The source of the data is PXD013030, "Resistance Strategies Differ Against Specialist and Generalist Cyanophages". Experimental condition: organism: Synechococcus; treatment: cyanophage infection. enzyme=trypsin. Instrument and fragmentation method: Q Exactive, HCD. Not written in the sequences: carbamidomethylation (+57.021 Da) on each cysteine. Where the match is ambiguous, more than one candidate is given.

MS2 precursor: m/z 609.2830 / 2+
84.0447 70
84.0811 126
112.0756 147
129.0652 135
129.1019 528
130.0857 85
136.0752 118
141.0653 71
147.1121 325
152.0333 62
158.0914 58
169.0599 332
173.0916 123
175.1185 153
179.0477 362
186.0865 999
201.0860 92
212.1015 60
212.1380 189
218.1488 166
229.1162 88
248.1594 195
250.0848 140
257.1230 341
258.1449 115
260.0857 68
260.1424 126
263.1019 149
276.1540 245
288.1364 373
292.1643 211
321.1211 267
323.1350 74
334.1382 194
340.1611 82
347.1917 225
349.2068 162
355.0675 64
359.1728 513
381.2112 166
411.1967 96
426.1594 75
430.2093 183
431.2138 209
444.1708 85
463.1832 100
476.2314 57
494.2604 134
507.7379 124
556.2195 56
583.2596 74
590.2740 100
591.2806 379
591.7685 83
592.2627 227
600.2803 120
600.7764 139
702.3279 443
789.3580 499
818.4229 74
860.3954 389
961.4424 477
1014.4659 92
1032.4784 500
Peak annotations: 147.1121 = y1; 276.1540 = y2; 347.1917 = y3; 476.2314 = y4; 702.3279 = y6; 789.3580 = y7; 860.3954 = y8; 961.4424 = y9; 1032.4784 = y10; 186.0865 = b2; 257.1230 = b3; 129.1019 = y1-18; 130.0857 = y1-17; 258.1449 = y2-18; 1014.4659 = y10-18; 507.7379 = y10-18^2; 169.0599 = b2-17; 340.1611 = b4-18; 411.1967 = b5-18; 158.0914 = a2; 600.2803 = precursor-18^2; 173.0916 = int. AT; 201.0860 = int. EA; 556.2195 = int. PEEAE; 84.0447 = imm. E-18; 84.0811 = imm. K-17; 600.7764 = precursor-18^2 13C
Suggested sequence: GQATASPEEAEK
Probability correct: 0.99
Alternative assignments: none
Modified residues: none
Mass error: -4.7 ppm
Matched intensity: 53%
Bonds covered: 9 of 11
Specificity: one end was not made by the enzyme
Order not shown by the fragments: G1-Q2, P7-E8